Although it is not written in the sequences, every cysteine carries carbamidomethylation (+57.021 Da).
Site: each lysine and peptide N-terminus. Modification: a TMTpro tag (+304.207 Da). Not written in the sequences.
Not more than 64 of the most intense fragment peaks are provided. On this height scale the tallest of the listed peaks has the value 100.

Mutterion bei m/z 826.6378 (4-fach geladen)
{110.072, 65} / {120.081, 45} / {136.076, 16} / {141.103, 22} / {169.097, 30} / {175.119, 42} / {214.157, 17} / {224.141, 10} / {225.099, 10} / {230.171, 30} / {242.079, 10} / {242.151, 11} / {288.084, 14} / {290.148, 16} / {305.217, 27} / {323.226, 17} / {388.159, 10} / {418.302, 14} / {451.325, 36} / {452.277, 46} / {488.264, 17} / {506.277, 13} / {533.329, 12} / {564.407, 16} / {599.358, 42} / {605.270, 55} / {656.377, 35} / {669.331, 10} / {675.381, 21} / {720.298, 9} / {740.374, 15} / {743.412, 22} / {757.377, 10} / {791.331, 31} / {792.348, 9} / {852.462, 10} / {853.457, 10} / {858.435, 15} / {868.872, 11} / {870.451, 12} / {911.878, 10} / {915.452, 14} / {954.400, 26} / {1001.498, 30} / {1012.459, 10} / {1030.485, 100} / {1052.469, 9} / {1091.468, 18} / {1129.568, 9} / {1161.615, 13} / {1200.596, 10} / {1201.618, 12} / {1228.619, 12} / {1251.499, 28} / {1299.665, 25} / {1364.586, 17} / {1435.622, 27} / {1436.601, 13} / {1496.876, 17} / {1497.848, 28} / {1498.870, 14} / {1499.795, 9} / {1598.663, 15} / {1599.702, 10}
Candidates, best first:
* FFGSDGDVAPALSHYALCHYADWEDR - 0.99
PTMs: only the fixed ones
Chemical formula: C143[13C]7H208N36[15N]2O45S
Bonds covered: 21 of 25
Protein: Non-lysosomal glucosylceramidase (Gba2, Q69ZF3)
Protein positions: 424-449
Assignments: b7 (1030.485), immonium H (110.072), y4 (605.270), b1 (452.277), immonium F (120.081), y1 (175.119), b2 (599.358), b3 (656.377), y6 (791.331), internal AP (169.097), y9 (1251.499), intact tag (305.217), y11 (1435.622), y7 (954.400), internal AP-CO (141.103), b4 (743.412), y8 (1091.468), y10 (1364.586), immonium Y (136.076), y2 (290.148), b5 (858.435), y12 (1598.663), internal DGD (288.084), b6 (915.452), internal PALSH (506.277), internal SH (225.099), b7-H2O (1012.459), y14++ (911.878), b9 (1200.596), b8 (1129.568), y17++ (1052.469), y5 (720.298)

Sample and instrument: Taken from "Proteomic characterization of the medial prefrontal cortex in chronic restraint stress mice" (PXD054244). Sample origin: Mus musculus. The digesting enzyme was trypsin. The measurements were made on Orbitrap Fusion Lumos.